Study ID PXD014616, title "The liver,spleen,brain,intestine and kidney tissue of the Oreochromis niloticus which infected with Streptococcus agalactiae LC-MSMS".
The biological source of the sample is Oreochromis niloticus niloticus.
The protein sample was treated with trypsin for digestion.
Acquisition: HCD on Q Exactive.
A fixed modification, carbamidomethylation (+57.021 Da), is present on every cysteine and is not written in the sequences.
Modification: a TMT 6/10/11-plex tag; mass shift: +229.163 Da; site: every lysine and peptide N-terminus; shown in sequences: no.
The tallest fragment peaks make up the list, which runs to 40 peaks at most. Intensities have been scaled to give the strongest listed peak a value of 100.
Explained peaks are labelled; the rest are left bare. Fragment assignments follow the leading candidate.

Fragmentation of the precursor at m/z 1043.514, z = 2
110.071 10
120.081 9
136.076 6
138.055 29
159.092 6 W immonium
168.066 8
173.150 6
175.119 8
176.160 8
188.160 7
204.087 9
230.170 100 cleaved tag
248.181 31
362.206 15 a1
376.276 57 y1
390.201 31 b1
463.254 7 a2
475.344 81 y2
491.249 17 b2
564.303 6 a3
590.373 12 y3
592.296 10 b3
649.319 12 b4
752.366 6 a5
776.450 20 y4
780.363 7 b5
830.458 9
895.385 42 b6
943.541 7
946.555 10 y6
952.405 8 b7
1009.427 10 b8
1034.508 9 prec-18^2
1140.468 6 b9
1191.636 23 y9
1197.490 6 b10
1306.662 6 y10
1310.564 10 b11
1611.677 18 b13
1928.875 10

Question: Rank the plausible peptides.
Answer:
1) CTTGMDGGMGIWDVK	99%